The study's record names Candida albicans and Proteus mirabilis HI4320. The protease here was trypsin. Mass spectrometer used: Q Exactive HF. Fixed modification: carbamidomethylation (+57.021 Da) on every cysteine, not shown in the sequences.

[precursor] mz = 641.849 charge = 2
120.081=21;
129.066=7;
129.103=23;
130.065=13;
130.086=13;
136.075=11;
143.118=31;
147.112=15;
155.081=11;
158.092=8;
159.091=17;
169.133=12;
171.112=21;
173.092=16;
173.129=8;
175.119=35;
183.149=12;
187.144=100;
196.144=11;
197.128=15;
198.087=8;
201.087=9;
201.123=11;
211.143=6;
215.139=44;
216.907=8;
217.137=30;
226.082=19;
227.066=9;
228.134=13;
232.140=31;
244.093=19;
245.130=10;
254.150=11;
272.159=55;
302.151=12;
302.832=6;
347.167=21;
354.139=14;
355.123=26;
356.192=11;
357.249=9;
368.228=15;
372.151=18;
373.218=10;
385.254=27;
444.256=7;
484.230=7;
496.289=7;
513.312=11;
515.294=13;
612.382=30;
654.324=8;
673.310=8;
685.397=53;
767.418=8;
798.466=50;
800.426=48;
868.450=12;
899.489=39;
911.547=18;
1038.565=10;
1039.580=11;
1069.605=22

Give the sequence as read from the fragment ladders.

The precursor at m/z 641.849 with charge 2+ has a neutral mass of 1281.683 Da.

y series (read from the C-terminus; start 19.018, water plus a proton):
y1 175.119: +156.101 = R
y3 385.254: +210.135 = a gap consistent with L/I + P
y4 513.312: +128.058 = Q
y5 612.382: +99.070 = V
y6 798.466: +186.084 = W
y7 911.547: +113.081 = L/I
Delta (MH+ - last y): 371.14 = a stretch that the mass alone does not identify

b series, N-terminal end first, starting from the mass of a proton (1.007):
b2 244.093: +243.086 = a gap consistent with D + Q, or E + N, or G + W
b3 372.151: +128.058 = Q

Reading, N- to C-terminus: <243.086>QLWVQ<210.135>R (unresolved stretches are given as masses). L stands for leucine or isoleucine, which have the same mass.

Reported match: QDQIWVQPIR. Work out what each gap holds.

QD weighs 243.086, for the gap of 243.086.
PI weighs 210.137, for the gap of 210.135.
Whole peptide: calculated 1281.683 Da, measured 1281.683.

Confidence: very high, 99%
Peak annotations: 175.119 y1, 385.254 y3, 513.312 y4, 612.382 y5, 798.466 y6, 911.547 y7, 244.093 b2, 372.151 b3, 158.092 y1-NH3, 368.228 y3-NH3, 496.289 y4-NH3, 226.082 b2-H2O, 227.066 b2-NH3, 354.139 b3-H2O, 355.123 b3-NH3, 159.091 W immonium